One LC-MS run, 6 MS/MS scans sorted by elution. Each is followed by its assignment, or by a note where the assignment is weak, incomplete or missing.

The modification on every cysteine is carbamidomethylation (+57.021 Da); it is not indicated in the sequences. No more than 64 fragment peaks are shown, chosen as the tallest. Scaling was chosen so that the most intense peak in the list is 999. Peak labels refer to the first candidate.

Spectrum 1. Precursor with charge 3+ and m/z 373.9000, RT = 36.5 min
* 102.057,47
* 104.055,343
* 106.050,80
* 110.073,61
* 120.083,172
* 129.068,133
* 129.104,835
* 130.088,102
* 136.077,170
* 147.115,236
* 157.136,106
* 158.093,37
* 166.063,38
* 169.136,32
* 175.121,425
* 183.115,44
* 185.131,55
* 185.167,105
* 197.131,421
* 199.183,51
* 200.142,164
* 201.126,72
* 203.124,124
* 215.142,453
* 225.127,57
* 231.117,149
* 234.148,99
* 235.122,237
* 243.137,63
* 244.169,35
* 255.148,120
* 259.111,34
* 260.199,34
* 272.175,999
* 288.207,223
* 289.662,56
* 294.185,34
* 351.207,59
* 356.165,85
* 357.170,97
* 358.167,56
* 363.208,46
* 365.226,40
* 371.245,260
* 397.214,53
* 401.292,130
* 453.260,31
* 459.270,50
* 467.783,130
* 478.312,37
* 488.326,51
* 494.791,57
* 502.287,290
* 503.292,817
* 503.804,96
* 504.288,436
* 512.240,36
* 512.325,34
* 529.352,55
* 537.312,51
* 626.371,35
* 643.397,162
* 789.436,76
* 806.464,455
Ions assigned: 175.12 [y_1] | 288.21 [y_2] | 401.29 [y_3] | 529.35 [y_4] | 643.40 [y_5] | 806.46 [y_6] | 467.78 [y_7++] | 185.13 [b_2] | 158.09 [y_1-NH3] | 512.33 [y_4-NH3] | 626.37 [y_5-NH3] | 789.44 [y_6-NH3] | 459.27 [y_7-NH3++] | 494.79 [y_8-NH3++] | 157.14 [a_2] | 363.21 [int AKY] | 136.08 [Y immonium]
Proposed sequence: IAKYNQLIR at M+1
Conf.: low
Not ruled out: IAKYNQLLR at M+1 - low
I/L variants: identical fragment masses.

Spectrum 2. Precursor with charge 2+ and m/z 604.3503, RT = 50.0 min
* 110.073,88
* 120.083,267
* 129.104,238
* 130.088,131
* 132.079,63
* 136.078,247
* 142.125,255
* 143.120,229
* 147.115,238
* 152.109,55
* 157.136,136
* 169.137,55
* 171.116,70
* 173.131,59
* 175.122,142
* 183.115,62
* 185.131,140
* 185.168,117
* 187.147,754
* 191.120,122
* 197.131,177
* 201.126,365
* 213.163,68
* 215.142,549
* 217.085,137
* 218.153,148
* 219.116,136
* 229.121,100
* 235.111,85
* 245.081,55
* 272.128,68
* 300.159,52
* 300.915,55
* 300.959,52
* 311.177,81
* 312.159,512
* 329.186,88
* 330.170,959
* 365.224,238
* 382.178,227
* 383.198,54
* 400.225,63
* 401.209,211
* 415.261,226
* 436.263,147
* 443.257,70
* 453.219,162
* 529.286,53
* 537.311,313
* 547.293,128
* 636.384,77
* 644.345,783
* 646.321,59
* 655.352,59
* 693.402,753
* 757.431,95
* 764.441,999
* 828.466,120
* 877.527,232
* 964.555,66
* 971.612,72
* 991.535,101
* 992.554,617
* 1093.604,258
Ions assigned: 147.12 [y_1] | 218.15 [y_2] | 365.22 [y_3] | 436.26 [y_4] | 537.31 [y_5] | 636.38 [y_6] | 693.40 [y_7] | 764.44 [y_8] | 877.53 [y_9] | 992.55 [y_10] | 1093.60 [y_11] | 215.14 [b_2] | 330.17 [b_3] | 443.26 [b_4] | 129.10 [y_1-H2O] | 130.09 [y_1-NH3] | 201.13 [y_2-NH3] | 197.13 [b_2-H2O] | 312.16 [b_3-H2O] | 187.15 [a_2] | 415.26 [a_4] | 157.14 [int IA-CO] | 185.13 [int IA] | 191.12 [int AF-CO] | 217.09 [int TD] | 219.12 [int AF] | 229.12 [int DI] | 300.16 [int DIA] | 329.19 [int AGVT] | 401.21 [int TDIA] | 120.08 [F immonium]
Proposed sequence: ITDIAGVTAFAK at M+1
Conf.: high
Not ruled out: -
Share of listed intensity explained: 70%

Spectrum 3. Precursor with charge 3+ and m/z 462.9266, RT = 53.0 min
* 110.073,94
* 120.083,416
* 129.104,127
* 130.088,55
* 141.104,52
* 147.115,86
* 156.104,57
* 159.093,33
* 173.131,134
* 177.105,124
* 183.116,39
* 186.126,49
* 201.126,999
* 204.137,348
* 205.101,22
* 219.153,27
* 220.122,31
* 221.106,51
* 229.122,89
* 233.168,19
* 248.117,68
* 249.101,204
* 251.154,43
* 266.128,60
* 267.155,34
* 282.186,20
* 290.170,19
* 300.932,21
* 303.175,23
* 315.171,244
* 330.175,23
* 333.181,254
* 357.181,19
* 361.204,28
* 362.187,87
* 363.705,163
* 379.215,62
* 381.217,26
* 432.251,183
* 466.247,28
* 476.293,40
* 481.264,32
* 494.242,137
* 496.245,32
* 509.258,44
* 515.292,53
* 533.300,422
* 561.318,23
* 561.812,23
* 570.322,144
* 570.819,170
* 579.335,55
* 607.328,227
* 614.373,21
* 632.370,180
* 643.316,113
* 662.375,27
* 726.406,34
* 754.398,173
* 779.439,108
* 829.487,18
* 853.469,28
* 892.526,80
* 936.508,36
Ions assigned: 147.12 [y_1] | 204.14 [y_2] | 333.18 [y_3] | 432.25 [y_4] | 533.30 [y_5] | 267.16 [y_5++] | 632.37 [y_6] | 779.44 [y_7] | 892.53 [y_8] | 515.29 [y_9++] | 229.12 [b_2] | 357.18 [b_3] | 494.24 [b_4] | 607.33 [b_5] | 754.40 [b_6] | 853.47 [b_7] | 129.10 [y_1-H2O] | 130.09 [y_1-NH3] | 186.13 [y_2-H2O] | 315.17 [y_3-H2O] | 381.22 [y_7-H2O++] | 570.32 [y_10-H2O++] | 570.82 [y_10-NH3++] | 936.51 [b_8-H2O] | 201.13 [a_2] | 466.25 [a_4] | 579.34 [a_5] | 726.41 [a_6] | 251.15 [int HL] | 266.13 [int QH] | 379.22 [int IQH] | 110.07 [H immonium] | 120.08 [F immonium]
Proposed sequence: DIQHLFVTVEGK at M+1
Conf.: high
Not ruled out: -
Share of listed intensity explained: 76%

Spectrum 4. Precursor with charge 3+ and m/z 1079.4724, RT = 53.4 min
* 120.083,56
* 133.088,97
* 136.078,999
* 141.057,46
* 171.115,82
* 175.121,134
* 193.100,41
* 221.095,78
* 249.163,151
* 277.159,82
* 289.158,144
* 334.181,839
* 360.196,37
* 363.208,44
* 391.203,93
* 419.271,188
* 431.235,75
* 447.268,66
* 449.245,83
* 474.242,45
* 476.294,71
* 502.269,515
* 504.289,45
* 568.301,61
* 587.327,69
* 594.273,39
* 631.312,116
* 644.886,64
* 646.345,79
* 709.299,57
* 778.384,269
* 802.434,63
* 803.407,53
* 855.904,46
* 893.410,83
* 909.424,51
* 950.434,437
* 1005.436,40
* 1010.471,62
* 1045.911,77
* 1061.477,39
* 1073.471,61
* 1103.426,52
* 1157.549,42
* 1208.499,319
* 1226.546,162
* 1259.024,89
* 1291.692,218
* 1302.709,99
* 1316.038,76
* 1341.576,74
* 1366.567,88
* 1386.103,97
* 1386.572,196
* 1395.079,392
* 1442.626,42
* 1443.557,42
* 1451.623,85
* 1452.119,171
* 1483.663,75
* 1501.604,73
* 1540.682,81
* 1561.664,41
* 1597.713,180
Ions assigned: 175.12 [y_1] | 502.27 [y_4] | 631.31 [y_5] | 778.38 [y_6] | 893.41 [y_7] | 950.43 [y_8] | 1226.55 [y_10] | 1341.58 [y_11] | 1501.60 [y_12] | 1045.91 [y_16++] | 1103.43 [y_17++] | 1208.50 [y_19++] | 1259.02 [y_20++] | 1316.04 [y_21++] | 1366.57 [y_22++] | 1395.08 [y_23++] | 1451.62 [y_24++] | 1561.66 [y_26++] | 171.12 [b_2] | 334.18 [b_3] | 447.27 [b_4] | 504.29 [b_5] | 1005.44 [b_17++] | 1061.48 [y_9-H2O] | 1386.57 [y_23-NH3++] | 1442.63 [y_24-H2O++] | 587.33 [b_6-H2O] | 803.41 [b_8-NH3] | 419.27 [a_4] | 476.29 [a_5] | 1073.47 [precursor-NH3+++] | 193.10 [int GY-CO] | 221.10 [int GY] | 249.16 [int YL-CO] | 277.16 [int YL] | 391.20 [int GYLG] | 120.08 [F immonium] | 136.08 [Y immonium] | 1452.12 [y_24++ M+1]
Proposed sequence: IGYLGTNTPIDHCYECDFEGDFEPTER at M+1
Conf.: high
Not ruled out: -
Share of listed intensity explained: 77%

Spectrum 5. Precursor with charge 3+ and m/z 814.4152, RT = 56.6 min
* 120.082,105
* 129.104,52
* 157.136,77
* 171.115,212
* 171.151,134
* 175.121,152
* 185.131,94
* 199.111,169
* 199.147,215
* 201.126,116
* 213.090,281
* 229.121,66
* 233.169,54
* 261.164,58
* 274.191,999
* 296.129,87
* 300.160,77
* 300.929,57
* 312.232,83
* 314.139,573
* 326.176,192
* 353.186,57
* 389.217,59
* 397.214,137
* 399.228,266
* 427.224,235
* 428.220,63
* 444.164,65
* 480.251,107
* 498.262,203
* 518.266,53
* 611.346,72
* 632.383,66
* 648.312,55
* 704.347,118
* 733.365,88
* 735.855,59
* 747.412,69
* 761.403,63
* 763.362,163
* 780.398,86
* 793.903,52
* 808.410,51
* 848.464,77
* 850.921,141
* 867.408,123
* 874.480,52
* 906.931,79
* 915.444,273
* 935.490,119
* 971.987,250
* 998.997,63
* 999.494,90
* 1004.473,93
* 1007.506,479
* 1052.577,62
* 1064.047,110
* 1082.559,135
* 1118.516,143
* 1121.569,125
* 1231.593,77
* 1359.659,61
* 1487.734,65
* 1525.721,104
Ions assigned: 175.12 [y_1] | 274.19 [y_2] | 389.22 [y_3] | 518.27 [y_4] | 704.35 [y_5] | 867.41 [y_6] | 1004.47 [y_7] | 1118.52 [y_8] | 1231.59 [y_9] | 1359.66 [y_10] | 1487.73 [y_11] | 793.90 [y_12++] | 850.92 [y_13++] | 915.44 [y_14++] | 971.99 [y_15++] | 1007.51 [y_16++] | 1064.05 [y_17++] | 1121.57 [y_18++] | 780.40 [y_19+++] | 199.11 [b_2] | 314.14 [b_3] | 427.22 [b_4] | 498.26 [b_5] | 611.35 [b_6] | 735.86 [y_11-NH3++] | 906.93 [y_14-NH3++] | 999.00 [y_16-NH3++] | 296.13 [b_3-H2O] | 480.25 [b_5-H2O] | 935.49 [b_9-H2O] | 171.12 [a_2] | 399.23 [a_4] | 808.41 [precursor-NH3+++] | 157.14 [int IA-CO] | 185.13 [int IA] | 201.13 [int DI-CO] | 213.09 [int PD] | 229.12 [int DI] | 300.16 [int DIA] | 326.18 [int PDI] | 397.21 [int PDIA] | 428.22 [int AIEN] | 999.49 [y_16-NH3++ M+1]
Proposed sequence: TPDIAIENVQQLNHYWEDVR at M+1
Conf.: high
Not ruled out: -
Share of listed intensity explained: 79%

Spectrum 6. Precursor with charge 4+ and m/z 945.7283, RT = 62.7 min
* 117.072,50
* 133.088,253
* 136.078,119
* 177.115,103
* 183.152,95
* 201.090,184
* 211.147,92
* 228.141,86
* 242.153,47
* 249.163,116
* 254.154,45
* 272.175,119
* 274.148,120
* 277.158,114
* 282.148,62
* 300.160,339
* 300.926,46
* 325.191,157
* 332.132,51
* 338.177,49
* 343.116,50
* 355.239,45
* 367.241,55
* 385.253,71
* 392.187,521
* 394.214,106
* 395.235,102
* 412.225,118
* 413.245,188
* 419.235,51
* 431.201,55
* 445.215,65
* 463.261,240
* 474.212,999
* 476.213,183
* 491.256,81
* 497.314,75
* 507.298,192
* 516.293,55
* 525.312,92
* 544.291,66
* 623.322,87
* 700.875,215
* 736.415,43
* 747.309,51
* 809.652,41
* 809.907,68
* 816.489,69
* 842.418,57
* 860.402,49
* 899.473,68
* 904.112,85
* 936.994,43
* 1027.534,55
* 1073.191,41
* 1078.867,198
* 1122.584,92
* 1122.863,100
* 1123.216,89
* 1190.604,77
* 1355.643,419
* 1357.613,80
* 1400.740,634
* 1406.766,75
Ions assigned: 747.31 [y_6] | 860.40 [y_7] | 1355.64 [y_22++] | 904.11 [y_22+++] | 1078.87 [y_27+++] | 201.09 [b_2] | 300.16 [b_3] | 413.25 [b_4] | 544.29 [b_5] | 282.15 [b_3-H2O] | 395.24 [b_4-H2O] | 623.32 [b_6-H2O] | 736.42 [b_7-H2O] | 516.29 [a_5] | 325.19 [int PLN] | 412.23 [int PLNS] | 525.31 [int PLNSI] | 136.08 [Y immonium]
Proposed sequence: EAVLMPLNSIPEQLDQLNKEETYYVICHSGMR at M+2
Conf.: low
Not ruled out: -

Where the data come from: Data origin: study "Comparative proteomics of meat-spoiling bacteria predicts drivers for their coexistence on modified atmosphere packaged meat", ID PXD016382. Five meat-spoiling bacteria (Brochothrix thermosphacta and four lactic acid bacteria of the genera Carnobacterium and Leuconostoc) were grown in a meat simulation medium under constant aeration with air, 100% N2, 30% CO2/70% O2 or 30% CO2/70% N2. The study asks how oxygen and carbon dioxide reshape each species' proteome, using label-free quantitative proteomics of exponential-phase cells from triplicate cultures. Sample conditions: material: bacterial cells; medium: meat simulation medium; time: exponential growth phase. For digestion, trypsin was used. Spectra were recorded on Q Exactive HF-X using HCD fragmentation.